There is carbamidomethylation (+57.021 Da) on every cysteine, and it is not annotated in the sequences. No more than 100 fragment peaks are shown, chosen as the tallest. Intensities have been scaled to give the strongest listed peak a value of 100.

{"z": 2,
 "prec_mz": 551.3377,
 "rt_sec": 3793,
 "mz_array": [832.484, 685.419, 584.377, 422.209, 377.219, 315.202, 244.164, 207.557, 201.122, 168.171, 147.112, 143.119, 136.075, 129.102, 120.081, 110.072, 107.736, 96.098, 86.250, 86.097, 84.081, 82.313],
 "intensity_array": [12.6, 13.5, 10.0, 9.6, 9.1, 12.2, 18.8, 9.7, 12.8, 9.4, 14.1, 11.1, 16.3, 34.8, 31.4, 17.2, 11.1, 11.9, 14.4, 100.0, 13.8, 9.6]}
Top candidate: VGIFTGLVAPK
Reliability: near certain
Could also be: none in contention
Theoretical neutral mass: 1100.6594 Da
Error: +1.3 ppm
Source protein: Probable endonuclease LCL3 (ASPBRDRAFT_124683, A0A1L9ULF2)
Residues: 304-314
Protein's organism: Aspergillus brasiliensis
Measured neutral mass: 1100.661 Da
Order not fixed by the main ion series: V1-I3, G6-V8
Assignments: imm(K-NH3) at 84.081, imm(L/I) at 86.097, imm(F) at 120.081, a2 at 129.102, y1 at 147.112, y2 at 244.164, y3 at 315.202, y6 at 584.377, y7 at 685.419, y8 at 832.484

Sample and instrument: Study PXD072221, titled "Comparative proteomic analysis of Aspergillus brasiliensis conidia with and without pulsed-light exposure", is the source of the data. This one is from Aspergillus brasiliensis CBS 101740. Sample details: strain: CBS 101740; material: conidia; treatment: pulsed light; dose: 1.24 J/cm2. The peptides come from proteins digested with trypsin. Instrument used: Q Exactive HF.